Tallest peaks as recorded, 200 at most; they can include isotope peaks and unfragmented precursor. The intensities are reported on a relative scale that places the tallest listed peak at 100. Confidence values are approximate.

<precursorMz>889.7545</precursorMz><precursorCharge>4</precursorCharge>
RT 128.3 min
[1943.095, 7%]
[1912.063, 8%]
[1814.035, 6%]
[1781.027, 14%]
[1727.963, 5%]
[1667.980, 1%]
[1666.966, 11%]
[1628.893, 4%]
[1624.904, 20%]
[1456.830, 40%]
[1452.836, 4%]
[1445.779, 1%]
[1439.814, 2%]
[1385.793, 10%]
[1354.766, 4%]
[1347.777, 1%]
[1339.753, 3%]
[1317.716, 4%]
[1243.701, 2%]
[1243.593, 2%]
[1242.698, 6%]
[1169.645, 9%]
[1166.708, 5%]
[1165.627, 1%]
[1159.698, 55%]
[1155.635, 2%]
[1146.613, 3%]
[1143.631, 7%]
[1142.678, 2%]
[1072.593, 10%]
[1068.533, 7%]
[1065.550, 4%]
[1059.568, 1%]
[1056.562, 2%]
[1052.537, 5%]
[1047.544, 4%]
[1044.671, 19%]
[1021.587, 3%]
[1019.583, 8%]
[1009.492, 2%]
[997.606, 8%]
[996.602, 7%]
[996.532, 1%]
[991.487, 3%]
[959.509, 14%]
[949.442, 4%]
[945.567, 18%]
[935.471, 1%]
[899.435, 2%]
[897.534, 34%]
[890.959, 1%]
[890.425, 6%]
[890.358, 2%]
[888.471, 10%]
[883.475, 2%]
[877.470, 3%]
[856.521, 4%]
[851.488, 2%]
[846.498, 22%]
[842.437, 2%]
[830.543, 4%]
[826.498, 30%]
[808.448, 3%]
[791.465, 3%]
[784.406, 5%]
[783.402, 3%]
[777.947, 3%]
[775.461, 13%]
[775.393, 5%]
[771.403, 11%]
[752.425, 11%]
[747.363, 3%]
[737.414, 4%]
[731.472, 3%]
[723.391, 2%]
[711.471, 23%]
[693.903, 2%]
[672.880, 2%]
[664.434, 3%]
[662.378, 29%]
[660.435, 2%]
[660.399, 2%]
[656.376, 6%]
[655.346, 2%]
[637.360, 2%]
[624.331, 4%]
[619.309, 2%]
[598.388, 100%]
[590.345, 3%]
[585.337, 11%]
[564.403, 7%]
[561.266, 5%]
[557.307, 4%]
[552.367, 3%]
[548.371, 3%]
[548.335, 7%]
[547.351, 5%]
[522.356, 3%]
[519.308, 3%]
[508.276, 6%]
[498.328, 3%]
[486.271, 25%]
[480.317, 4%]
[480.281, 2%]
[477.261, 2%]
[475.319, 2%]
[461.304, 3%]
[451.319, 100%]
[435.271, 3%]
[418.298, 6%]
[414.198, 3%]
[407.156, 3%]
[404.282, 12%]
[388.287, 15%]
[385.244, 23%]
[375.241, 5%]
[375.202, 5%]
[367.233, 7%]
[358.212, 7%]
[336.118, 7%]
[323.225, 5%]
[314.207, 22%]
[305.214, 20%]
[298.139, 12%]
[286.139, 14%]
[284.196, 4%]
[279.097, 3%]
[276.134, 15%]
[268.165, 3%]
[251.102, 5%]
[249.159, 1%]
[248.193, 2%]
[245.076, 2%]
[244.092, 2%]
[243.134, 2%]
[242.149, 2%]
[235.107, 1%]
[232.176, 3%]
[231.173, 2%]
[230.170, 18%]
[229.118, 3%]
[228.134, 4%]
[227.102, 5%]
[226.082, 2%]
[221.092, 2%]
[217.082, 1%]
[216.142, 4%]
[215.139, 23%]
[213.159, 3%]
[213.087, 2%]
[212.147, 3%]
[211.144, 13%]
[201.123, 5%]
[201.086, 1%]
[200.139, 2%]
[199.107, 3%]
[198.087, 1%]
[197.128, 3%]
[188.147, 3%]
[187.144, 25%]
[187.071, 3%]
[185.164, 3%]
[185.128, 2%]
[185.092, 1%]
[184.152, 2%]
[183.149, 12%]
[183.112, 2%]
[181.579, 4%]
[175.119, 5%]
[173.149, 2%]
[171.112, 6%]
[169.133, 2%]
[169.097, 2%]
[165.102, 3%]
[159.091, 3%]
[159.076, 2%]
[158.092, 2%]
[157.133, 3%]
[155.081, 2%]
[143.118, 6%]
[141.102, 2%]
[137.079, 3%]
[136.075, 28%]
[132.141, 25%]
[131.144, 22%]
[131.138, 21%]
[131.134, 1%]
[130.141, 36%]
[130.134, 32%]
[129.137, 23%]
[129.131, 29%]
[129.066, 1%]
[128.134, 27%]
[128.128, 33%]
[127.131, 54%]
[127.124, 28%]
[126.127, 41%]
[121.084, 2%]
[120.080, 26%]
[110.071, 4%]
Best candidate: TIVAINK(+304.21)DPEAPIFQVADYGIVADLFK(+304.21) - 0.99
Mods: a TMTpro tag on K7 and a TMTpro tag on K27
Chemical formula: C154[13C]14H265N33[15N]4O46
Theoretical neutral mass: 3554.9886 Da
Mass error: +0.1 ppm
Backbone bonds with an ion: 18 of 26
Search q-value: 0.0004
Measured neutral mass: 3554.989 Da
Order not fixed by the main ion series: N6-K7, P9-E10, P12-I13, Q15-Y19, G20-I21
Annotated peaks:
120.080,Imm-F
121.084,Imm-F+i
126.127,reporter ion
127.124,reporter ion
127.131,reporter ion
128.128,reporter ion
128.134,reporter ion
129.131,reporter ion
129.137,reporter ion
130.134,reporter ion
130.141,reporter ion
131.134,reporter ion
131.138,reporter ion
131.144,reporter ion
132.141,reporter ion
136.075,Imm-Y
137.079,Imm-Y+i
141.102,int. AP-CO
143.118,int. VA-CO
157.133,int. AI-CO
159.076,int. AD-CO
169.097,int. AP
171.112,int. VA
183.149,int. PI-CO
184.152,int. PI-CO+i
185.092,int. DP-CO
185.128,int. AI
185.164,int. IV-CO
187.071,int. AD
187.144,a2
188.147,a2+i
197.128,b2-H2O
199.107,int. PE-CO
200.139,int. IN-CO
201.086,int. EA
201.123,int. DL-CO
211.144,int. PI
212.147,int. PI+i
213.087,int. DP
213.159,int. IV
215.139,b2
216.142,b2+i
221.092,int. YG
227.102,int. PE
228.134,int. IN
229.118,int. DL
251.102,int. DY-CO
276.134,int. FQ
279.097,int. DY
284.196,int. IVA
286.139,int. VAD
298.139,int. PEA
305.214,intact tag
314.207,b3
336.118,int. DYG
358.212,int. PIF
367.233,b4-H2O
375.202,int. FQV
385.244,b4
407.156,int. ADYG
414.198,int. QVAD
451.319,y1
480.317,b5-H2O
486.271,int. PIFQ
498.328,b5
508.276,int. PEAPI
547.351,int. NK(+304.21)
548.335,int. K(+304.21)D
585.337,int. PIFQV
598.388,y2
655.346,int. PEAPIF
656.376,int. PIFQVA
660.435,int. INK(+304.21)
662.378,int. NK(+304.21)D
711.471,y3
731.472,int. AINK(+304.21)
775.461,int. INK(+304.21)D
826.498,y4
897.534,y5
996.602,y6
997.606,y6+i
1044.671,b7
1142.678,b8-NH3
1159.698,b8
1166.708,y8
1385.793,b10
1439.814,b11-NH3
1456.830,b11
1666.966,b13
1667.980,b13+i
1727.963,y26²⁺
1814.035,b14

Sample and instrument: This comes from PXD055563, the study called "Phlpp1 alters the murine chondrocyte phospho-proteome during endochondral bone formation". The sample comes from Mus musculus. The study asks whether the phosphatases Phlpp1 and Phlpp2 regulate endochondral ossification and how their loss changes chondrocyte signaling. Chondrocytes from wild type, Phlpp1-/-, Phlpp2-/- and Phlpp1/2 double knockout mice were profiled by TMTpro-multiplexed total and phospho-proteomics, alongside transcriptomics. Sample details: material: chondrocytes; extract: total protein (unenriched); fraction: 10. Proteolysis was carried out with trypsin. Spectrometer: Orbitrap Fusion Lumos.